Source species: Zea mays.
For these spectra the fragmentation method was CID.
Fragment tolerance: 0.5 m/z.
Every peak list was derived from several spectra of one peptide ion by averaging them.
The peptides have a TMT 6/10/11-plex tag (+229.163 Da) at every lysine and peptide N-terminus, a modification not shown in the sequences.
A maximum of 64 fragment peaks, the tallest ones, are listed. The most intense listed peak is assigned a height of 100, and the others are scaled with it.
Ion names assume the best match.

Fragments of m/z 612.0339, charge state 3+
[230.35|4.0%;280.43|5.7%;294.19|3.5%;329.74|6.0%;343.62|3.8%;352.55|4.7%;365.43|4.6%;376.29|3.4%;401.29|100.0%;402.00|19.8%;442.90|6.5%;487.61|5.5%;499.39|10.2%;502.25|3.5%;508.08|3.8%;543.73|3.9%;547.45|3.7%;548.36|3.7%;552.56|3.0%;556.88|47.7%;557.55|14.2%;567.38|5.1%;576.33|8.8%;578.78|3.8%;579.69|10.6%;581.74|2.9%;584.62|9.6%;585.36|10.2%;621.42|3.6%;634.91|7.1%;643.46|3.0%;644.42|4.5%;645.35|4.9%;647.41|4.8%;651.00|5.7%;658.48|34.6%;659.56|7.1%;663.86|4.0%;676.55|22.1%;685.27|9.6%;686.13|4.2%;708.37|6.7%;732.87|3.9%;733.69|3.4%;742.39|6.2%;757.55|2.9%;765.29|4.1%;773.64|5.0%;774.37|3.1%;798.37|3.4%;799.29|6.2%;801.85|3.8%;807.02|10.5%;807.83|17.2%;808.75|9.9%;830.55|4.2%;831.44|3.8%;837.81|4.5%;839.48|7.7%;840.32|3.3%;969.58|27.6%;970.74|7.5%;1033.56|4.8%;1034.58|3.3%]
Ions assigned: 401.29 (y3 +ILR), 502.25 (y4 +T), 329.74 (y6++ +GV), 1033.56 (y9 +M[Oxidation]LD), 830.55 (b11++), 579.69 (b6-H2O++), 658.48 (y6 or a2), 1034.58 (y9 isotope)
Possible sequences:
1. KVDM[Oxidation]LDGVTILR (prob. 98%)
Modified residues: oxidation on M4
Chemical formula: C75[13C]8H146N18[15N]2O23S
Order not shown by the fragments: K1-D3, M4-D6, G7-V8